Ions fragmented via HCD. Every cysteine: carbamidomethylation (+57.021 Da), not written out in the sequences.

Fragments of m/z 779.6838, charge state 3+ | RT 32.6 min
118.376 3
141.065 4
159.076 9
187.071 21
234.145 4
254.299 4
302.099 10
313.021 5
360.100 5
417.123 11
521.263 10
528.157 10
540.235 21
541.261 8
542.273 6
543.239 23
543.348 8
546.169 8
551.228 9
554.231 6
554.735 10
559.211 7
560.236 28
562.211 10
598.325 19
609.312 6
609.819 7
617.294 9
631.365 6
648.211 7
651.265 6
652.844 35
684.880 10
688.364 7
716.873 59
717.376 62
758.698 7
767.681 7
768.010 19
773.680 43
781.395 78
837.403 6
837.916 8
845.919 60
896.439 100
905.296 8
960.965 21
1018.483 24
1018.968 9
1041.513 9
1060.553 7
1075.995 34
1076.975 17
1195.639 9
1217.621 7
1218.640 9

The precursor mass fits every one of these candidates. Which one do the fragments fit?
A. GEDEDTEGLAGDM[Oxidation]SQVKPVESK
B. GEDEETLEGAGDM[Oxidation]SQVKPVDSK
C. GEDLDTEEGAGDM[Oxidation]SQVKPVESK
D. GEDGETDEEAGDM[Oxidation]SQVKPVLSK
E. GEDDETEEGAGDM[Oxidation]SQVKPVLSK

Answer: E

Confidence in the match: very strong, 99%
Peak identities: 234.145 is y2 | 543.348 is y5 | 652.844 is y12^2 | 688.364 is y13^2 | 716.873 is y14^2 | 781.395 is y15^2 | 845.919 is y16^2 | 896.439 is y17^2 | 960.965 is y18^2 | 1018.483 is y19^2 | 1075.995 is y20^2 | 187.071 is b2 | 302.099 is b3 | 417.123 is b4 | 546.169 is b5 | 905.296 is b8 | 684.880 is y14-CH4SO^2 | 837.403 is y16-NH3^2 | 528.157 is b5-H2O | 159.076 is a2 | 773.680 is parent-H2O^3 | 360.100 is int. EDD | 717.376 is y14^2 isotope